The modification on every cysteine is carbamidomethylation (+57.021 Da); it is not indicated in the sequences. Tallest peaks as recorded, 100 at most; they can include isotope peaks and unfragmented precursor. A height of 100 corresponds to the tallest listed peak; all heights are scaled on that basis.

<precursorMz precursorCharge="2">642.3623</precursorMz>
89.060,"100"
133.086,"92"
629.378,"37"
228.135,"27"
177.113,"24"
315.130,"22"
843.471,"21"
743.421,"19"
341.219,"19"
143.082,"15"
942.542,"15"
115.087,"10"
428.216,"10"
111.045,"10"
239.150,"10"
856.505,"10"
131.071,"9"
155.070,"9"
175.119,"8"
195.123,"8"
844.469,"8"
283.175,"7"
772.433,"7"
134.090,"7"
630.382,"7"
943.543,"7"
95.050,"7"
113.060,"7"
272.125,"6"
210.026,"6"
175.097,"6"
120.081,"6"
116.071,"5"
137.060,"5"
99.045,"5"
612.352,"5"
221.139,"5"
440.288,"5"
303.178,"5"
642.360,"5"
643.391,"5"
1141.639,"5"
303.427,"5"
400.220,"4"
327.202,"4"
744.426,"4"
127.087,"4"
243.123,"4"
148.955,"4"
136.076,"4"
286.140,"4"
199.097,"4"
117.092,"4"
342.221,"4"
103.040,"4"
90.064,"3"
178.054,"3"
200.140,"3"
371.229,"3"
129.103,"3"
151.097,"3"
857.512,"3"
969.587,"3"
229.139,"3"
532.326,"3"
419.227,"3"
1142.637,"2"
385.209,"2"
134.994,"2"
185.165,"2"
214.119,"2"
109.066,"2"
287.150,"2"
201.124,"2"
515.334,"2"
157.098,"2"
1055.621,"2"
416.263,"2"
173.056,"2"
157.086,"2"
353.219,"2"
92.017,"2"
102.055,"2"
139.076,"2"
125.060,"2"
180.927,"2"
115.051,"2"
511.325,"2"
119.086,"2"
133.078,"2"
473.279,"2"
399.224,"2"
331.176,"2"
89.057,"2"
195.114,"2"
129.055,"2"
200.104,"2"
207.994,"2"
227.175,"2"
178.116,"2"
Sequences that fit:
* (carb)-VGDLLNPPLFR | very likely, 90%
Chemical formula: C59H94N16O16
Calculated monoisotopic mass: 1282.7034 Da
Matched intensity: 27%
Protein: Adenylosuccinate synthetase (purA, A0A0S4KRV6)
Residues: 148-158
Protein's organism: Candidatus Nitrospira
Observed mass: 1282.710 Da
Peaks accounted for: a(1) = 115.087, F immonium = 120.081, b(1) = 143.082, y(1) = 175.119, b(2) = 200.104, internal-GDL = 286.140, b(3) = 315.130, internal-LLN = 341.219, internal-LLN isotope = 342.221, internal-GDLL = 399.224, a(4) = 400.220, b(4) = 428.216, y(4) = 532.326, y(5)-NH3 = 612.352, y(5) = 629.378, y(5) isotope = 630.382, p 2+ = 642.360, y(6) = 743.421, y(6) isotope = 744.426, y(7) = 856.505, y(7) isotope = 857.512, y(8) = 969.587, y(10) = 1141.639, y(10) isotope = 1142.637

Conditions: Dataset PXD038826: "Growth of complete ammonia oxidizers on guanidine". This sample is of Candidatus Nitrospira inopinata origin. Protease: trypsin. Note that the data were acquired on Q Exactive HF with HCD fragmentation.